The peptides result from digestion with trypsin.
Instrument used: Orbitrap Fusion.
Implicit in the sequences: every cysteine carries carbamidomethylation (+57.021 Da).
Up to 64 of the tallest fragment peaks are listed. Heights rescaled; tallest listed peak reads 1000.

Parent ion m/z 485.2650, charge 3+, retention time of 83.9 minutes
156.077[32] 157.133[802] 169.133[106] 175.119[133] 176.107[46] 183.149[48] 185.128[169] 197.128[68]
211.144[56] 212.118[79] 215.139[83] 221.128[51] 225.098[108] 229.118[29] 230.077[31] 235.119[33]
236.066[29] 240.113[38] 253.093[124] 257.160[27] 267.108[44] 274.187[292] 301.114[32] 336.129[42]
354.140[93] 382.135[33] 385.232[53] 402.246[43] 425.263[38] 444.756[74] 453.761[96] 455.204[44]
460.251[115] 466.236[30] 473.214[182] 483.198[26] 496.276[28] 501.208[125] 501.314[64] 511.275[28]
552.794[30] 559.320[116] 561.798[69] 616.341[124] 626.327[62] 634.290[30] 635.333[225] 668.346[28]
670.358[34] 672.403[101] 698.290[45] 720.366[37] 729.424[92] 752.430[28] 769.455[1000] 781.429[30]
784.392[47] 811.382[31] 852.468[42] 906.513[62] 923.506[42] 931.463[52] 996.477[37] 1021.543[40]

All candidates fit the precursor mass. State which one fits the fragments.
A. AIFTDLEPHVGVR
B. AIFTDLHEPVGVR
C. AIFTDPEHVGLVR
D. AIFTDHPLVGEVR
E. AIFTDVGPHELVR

Answer: D

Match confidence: 99%
Peak labels: {"y1": 175.119, "y2": 274.187, "y4": 460.251, "y5": 559.320, "y6": 672.403, "y7": 769.455, "y7²⁺": 385.232, "y8": 906.513, "y8²⁺": 453.761, "y9": 1021.543, "y9²⁺": 511.275, "y10²⁺": 561.798, "y11²⁺": 635.333, "b2": 185.128, "y2-NH3": 257.160, "y7-NH3": 752.430, "y8-H2O²⁺": 444.756, "y10-H2O²⁺": 552.794, "y11-H2O²⁺": 626.327, "a2": 157.133, "PL-CO internal": 183.149, "PL internal": 211.144, "DH-CO internal": 225.098, "EV internal": 229.118, "HP internal": 235.119, "DH internal": 253.093, "TDH-H2O internal": 336.129, "TDH internal": 354.140, "PLVGE internal": 496.276, "FTDH internal": 501.208}
Probable second peptide in the scan: IANDLAALQDHIR/3 at m/z 483.93, with y3 425.263, y5 668.346, y6 781.429, y7 852.468, y8 923.506